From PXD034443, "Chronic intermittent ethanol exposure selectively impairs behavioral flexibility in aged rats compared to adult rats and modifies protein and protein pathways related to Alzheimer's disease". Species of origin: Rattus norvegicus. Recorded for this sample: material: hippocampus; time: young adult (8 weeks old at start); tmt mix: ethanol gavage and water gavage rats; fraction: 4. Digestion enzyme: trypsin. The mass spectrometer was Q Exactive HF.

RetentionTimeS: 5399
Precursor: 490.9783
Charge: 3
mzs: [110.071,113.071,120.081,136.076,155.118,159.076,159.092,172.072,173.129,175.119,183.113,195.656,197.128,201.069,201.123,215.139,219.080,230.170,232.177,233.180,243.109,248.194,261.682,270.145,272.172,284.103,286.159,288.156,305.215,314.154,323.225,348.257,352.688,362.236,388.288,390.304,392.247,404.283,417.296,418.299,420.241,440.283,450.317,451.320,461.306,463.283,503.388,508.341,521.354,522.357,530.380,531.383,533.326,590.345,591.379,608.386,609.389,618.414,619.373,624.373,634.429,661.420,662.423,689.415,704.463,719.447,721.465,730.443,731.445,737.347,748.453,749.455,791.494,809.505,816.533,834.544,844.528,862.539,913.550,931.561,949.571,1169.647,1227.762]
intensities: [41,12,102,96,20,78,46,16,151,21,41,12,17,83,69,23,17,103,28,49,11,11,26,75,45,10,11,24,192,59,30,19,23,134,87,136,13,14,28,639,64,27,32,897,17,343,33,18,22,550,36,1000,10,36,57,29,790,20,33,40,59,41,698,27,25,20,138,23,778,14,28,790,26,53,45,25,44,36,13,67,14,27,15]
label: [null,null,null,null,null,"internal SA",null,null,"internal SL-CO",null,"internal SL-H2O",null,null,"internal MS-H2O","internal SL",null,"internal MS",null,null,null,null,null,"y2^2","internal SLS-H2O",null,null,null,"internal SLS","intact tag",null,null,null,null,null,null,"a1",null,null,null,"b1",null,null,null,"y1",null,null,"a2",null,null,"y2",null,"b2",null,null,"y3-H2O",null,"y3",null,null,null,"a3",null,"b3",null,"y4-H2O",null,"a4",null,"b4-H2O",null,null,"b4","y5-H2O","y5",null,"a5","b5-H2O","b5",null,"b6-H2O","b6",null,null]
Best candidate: [TMTpro]-ILMSLSAK[TMTpro] (0.99)
Calculated monoisotopic mass: 1469.9137 Da
Error: -0.4 ppm
Matched intensity: 79%
Bonds covered: 7 of 7
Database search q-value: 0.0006
Protein: Inositol polyphosphate-5-phosphatase A (Inpp5a, D3ZZX1)
Location: 351-358
Measured neutral mass: 1469.913 Da
Residues whose order the peaks leave open: none